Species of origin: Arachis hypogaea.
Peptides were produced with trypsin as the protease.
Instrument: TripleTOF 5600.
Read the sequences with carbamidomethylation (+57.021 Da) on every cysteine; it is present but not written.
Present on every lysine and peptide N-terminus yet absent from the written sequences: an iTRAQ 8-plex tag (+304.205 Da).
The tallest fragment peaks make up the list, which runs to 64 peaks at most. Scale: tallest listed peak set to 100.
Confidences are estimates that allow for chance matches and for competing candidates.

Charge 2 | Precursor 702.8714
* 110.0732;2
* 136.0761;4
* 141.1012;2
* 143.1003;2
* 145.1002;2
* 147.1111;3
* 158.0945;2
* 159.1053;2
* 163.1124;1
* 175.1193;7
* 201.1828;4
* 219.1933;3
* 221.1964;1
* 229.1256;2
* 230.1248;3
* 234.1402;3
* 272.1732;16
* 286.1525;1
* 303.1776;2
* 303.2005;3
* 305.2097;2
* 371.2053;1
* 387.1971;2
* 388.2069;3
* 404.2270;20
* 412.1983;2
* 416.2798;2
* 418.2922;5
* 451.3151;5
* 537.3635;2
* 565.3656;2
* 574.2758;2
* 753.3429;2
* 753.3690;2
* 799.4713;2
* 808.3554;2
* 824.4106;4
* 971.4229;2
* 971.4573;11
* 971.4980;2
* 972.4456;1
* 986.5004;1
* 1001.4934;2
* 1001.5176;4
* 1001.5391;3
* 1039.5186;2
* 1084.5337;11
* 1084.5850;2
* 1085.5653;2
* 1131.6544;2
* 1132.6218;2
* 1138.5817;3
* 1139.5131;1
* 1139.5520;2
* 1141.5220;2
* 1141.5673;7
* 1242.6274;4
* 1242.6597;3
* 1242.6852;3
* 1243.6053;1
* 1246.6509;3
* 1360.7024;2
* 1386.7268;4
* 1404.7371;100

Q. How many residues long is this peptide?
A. Residue count: 9.

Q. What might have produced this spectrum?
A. IFSYADTQR
Certainty: 99%

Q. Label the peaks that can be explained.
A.
ion	m/z
y1	175.1193
y2	303.1776
y3	404.2270
y6	753.3429
b1	418.2922
b2	565.3656
b6	1001.5176
y1-NH3	158.0945
y2-NH3	286.1525
y3-NH3	387.1971
a2	537.3635
precursor	1404.7371
immonium Y	136.0761

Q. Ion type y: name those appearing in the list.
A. y1, y2, y3 and y6.

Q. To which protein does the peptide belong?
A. Catalase (Ahy_A07g034852, A0A445CCX1), residues 345 to 353.

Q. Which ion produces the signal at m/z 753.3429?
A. The ion observed at m/z 753.3429 is y6. It represents the last 6 residues (YADTQR), charge 1+.

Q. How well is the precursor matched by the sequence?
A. Since the calculated m/z is 702.8749, the error works out to -4.9 ppm.